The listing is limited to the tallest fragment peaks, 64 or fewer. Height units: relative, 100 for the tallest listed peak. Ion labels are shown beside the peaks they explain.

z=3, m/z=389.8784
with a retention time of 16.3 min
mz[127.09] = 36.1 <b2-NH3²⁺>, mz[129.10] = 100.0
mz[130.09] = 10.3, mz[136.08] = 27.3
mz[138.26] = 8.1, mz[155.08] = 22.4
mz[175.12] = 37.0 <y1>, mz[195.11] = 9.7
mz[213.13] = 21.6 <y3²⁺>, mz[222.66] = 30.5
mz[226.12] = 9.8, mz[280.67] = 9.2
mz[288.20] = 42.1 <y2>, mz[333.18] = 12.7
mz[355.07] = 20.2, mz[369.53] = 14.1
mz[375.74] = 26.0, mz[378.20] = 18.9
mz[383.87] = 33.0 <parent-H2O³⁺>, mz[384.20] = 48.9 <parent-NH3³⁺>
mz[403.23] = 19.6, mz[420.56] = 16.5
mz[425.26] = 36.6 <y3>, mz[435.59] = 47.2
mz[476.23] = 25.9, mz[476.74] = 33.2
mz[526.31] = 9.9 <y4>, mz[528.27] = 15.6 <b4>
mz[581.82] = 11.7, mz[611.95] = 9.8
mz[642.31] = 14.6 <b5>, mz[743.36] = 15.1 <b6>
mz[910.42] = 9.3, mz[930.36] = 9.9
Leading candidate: LREENTHLR
Conf.: 99%
Modifications: none
Formula: C48H82N18O16
Monoisotopic mass: 1166.6156 Da
Precursor mass error: -1.9 ppm
Intensity explained: 38%
Backbone bonds with an ion: 5 of 8
From protein: Mitotic spindle assembly checkpoint protein MAD1 (MAD1L1, Q80YF0)
Location: 262-270
Species: Cricetulus griseus
Order not shown by the fragments: L1-E4

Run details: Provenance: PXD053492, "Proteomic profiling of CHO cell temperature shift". The sample originates from Cricetulus griseus. Conditions of this sample: strain: CHO-K1 (monoclonal antibody producing); material: cells; medium: SFM-II; treatment: temperature shift to 31 °C. Digestion: trypsin. Tandem mass spectra were obtained on Orbitrap Eclipse by means of HCD fragmentation.